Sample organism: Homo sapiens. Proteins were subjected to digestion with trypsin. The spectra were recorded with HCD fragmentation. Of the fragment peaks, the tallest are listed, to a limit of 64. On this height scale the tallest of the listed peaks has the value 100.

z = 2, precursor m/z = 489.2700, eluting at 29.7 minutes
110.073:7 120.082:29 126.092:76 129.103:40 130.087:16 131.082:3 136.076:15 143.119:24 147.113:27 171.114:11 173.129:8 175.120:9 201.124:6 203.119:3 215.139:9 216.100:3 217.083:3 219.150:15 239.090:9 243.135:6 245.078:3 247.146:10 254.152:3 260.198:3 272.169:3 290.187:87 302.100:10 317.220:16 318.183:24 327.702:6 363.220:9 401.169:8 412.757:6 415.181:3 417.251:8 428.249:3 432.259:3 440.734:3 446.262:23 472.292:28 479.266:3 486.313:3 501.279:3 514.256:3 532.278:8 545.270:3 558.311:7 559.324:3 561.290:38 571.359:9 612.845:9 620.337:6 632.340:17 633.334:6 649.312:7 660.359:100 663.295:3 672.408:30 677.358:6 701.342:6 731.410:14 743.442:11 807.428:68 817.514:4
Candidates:
1) [Acetyl]-KFVDEGIK - 0.98
Mods: acetylation on the N-terminus | Molecular formula: C45H72N10O14 | Calculated mass: 976.5229 Da | Cleavages seen: 7 of 7 | From protein: DNA polymerase beta (POLB, P06746) | Protein positions: 113-120 | Organism: Homo sapiens | Measured neutral mass: 976.525 Da | Stretches of unproven order: none
Interpreted peaks: imm(F) 120.08, y1-H2O 129.10, y1-NH3 130.09, a1 143.12, y1 147.11, b1 171.11, internal-DE-CO 217.08, internal-FV-CO 219.15, internal-DE 245.08, internal-FV 247.15, y2 260.20, a2 290.19, internal-DEG 302.10, y3 317.22, b2 318.18, internal-VDEG 401.17, internal-DEGI 415.18, b3 417.25, y4-H2O 428.25, y4 446.26, b4 532.28, y5 561.29, y6 660.36, y7 807.43